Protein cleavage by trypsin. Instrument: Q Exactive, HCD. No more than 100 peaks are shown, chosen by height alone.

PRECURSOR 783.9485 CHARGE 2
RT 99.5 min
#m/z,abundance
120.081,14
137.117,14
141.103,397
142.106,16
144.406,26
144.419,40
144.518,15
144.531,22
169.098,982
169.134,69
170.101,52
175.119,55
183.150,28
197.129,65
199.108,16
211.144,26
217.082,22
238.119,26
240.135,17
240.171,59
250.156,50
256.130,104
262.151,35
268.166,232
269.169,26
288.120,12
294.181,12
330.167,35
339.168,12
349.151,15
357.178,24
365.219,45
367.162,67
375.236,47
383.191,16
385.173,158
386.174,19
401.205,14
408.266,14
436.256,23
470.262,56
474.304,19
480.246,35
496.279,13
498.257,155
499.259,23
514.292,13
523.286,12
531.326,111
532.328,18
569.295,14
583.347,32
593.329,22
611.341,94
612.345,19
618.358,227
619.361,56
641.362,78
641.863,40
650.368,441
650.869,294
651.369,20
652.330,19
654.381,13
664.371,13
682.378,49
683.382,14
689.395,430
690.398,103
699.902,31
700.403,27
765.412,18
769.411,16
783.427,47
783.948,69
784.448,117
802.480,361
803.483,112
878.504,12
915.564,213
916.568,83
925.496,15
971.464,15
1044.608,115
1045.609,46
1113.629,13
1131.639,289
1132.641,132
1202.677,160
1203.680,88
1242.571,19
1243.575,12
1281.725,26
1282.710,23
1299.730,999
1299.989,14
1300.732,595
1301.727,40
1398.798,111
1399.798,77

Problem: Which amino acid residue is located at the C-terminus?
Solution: R = arginine.

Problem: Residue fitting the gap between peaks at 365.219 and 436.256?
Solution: The gap amounts to 71.037; the matching residue is alanine (A) at residue mass 71.037.

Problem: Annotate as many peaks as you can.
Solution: 175.119: y1, 262.151: y2, 375.236: y3, 474.304: y4, 531.326: y5, 618.358: y6, 689.395: y7, 802.480: y8, 915.564: y9, 1044.608: y10, 1131.639: y11, 1202.677: y12, 1299.730: y13, 650.368: y13^2, 1398.798: y14, 699.902: y14^2, 169.098: b2, 268.166: b3, 365.219: b4, 436.256: b5, 523.286: b6, 652.330: b7, 765.412: b8, 878.504: b9, 1113.629: y11-18, 593.329: y12-17^2, 1281.725: y13-18, 1282.710: y13-17, 641.362: y13-18^2, 250.156: b3-18, 141.103: a2, 240.171: a3, 783.948: p^2, 169.134: internal PV-28, 197.129: internal PV, 217.082: internal SE, 238.119: internal PAS-18, 256.130: internal PAS, 288.120: internal ASE, 294.181: internal PVP, 330.167: internal SEL, 385.173: internal PASE, 401.205: internal ASEL, 498.257: internal PASEL, 611.341: internal PASELL, 142.106: a2 M+1, 170.101: b2 M+1, 269.169: b3 M+1, 386.174: internal PASE M+1, 499.259: internal PASEL M+1, 532.328: y5 M+1, 612.345: internal PASELL M+1, 619.361: y6 M+1, 641.863: y13-18^2 M+1, 650.869: y13^2 M+1, 651.369: y13^2 M+2, 690.398: y7 M+1, 700.403: y14^2 M+1, 784.448: p^2 M+1, 803.483: y8 M+1, 916.568: y9 M+1, 1045.609: y10 M+1, 1132.641: y11 M+1, 1203.680: y12 M+1, 1300.732: y13 M+1, 1301.727: y13 M+2, 1399.798: y14 M+1

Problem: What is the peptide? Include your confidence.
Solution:
* APVPASELLASGVLSR - very high, 99%